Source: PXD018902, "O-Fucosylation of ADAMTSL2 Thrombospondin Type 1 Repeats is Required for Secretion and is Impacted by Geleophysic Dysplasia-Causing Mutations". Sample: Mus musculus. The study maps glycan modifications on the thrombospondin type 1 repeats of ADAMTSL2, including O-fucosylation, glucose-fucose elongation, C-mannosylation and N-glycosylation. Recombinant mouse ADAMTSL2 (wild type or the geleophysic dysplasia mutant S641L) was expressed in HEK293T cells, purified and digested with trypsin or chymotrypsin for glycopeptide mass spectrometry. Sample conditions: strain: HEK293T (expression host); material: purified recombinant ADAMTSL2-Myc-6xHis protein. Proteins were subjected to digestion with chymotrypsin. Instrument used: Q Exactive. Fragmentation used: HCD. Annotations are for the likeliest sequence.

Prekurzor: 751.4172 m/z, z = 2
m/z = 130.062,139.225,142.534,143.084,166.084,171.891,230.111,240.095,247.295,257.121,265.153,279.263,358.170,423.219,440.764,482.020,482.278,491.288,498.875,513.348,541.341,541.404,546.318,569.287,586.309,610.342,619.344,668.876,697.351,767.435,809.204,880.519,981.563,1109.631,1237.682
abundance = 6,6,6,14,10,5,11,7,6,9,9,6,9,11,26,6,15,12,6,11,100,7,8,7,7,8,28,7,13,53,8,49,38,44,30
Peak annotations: 166.084 (y1) | 230.111 (int. TQ) | 257.121 (int. QQ) | 265.153 (y2) | 358.170 (int. TQQ) | 440.764 (b8++) | 482.278 (b9-H2O++) | 491.288 (b9++) | 513.348 (a5) | 541.341 (b5) | 569.287 (int. PELTQ) | 610.342 (b11-H2O++) | 619.344 (b11++) | 668.876 (b12++) | 697.351 (int. PELTQQ) | 767.435 (b7) | 880.519 (b8) | 981.563 (b9) | 1109.631 (b10) | 1237.682 (b11)
Match: RALTVPELTQQVF
How sure: 99%
PTMs: none | Calculated mass: 1500.8300 Da | Matched intensity: 82% | Cleavages seen: 7 of 12 | Measured neutral mass: 1500.820 Da | Residues whose order the peaks leave open: R1-V5, P6-E7